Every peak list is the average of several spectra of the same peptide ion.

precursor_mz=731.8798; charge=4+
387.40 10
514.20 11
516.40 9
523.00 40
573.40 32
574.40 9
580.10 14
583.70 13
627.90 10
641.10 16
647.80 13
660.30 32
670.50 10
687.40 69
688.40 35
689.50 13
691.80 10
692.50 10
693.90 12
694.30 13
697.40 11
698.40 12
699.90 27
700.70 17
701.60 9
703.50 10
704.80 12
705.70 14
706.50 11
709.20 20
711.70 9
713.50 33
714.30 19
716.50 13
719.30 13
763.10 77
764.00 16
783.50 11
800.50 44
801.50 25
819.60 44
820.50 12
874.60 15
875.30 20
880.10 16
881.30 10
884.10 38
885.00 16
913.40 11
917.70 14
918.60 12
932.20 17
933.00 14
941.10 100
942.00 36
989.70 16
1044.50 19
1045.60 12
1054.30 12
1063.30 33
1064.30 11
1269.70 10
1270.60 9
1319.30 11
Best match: LGDPAEYAHLVQMVIENPFLNGEVIR
How sure: secure, 99%
Molecular formula: C132H206N34O39S; Matched intensity: 56%; Bond coverage: 14 of 25; Species: Rattus norvegicus; Residues the ladder does not order: L1-V11, I25-R26
Fragment ions: 941.10 (b_17(2+)); 763.10 (b_14(2+)); 687.40 (y_6); 819.60 (b_15(2+)); 800.50 (y_7); 523.00 (y_9(2+)); 884.10 (b_16(2+)); 688.40 (y_6 isotope); 713.50 (b_13(2+)); 1063.30 (b_19(2+)); 573.40 (y_5); 801.50 (y_7 isotope); 1044.50 (y_9); 880.10 (y_15(2+)); 989.70 (b_18(2+)); 580.10 (y_10(2+)); 647.80 (b_12(2+)); 1045.60 (y_9 isotope); 783.50 (y_7-NH3); 1319.30 (b_24(2+)); 387.40 (y_3); 1269.70 (b_23(2+) or y_11-H2O); 516.40 (y_4); 574.40 (y_5 isotope)

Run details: Species: Rattus norvegicus. Spectra were acquired by CID fragmentation. MS2 resolution: low (0.5 m/z tolerance).